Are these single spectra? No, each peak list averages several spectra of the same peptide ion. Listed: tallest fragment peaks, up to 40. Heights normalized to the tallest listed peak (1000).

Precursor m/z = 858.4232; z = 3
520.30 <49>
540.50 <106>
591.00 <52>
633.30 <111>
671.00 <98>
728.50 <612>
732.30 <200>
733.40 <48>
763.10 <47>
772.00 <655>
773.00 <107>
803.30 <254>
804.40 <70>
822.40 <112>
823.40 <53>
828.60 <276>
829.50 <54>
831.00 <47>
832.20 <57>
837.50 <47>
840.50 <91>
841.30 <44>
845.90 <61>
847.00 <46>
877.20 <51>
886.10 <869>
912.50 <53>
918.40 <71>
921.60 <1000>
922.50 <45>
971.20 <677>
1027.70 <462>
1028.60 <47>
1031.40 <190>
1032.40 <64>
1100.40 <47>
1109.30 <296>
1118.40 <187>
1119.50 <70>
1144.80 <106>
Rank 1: GDIAYLVADISDC(+57.02)TPGSLEALHQK (high, 99%)
Elemental formula: C111H177N29O39S; Calculated monoisotopic mass: 2572.2479 Da; Share of listed intensity explained: 85%; Taxon: Schizosaccharomyces pombe; Order not fixed by the main ion series: G1-I3, C13-T14, P15-K24
Fragment annotation:
mz,ion
540.50,y10++
633.30,b6
671.00,y12++
728.50,y13++
732.30,b7
733.40,b7 isotope
772.00,y14++
803.30,b8
804.40,b8 isotope
828.60,y15++
886.10,y16++
918.40,b9
921.60,y17++
971.20,y18++
1027.70,y19++
1031.40,b10
1032.40,b10 isotope
1109.30,y20++
1118.40,b11
1119.50,b11 isotope
1144.80,y21++

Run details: Organism of origin: Schizosaccharomyces pombe. MS2 fragmentation method: CID. Fragment tolerance: 0.5 m/z.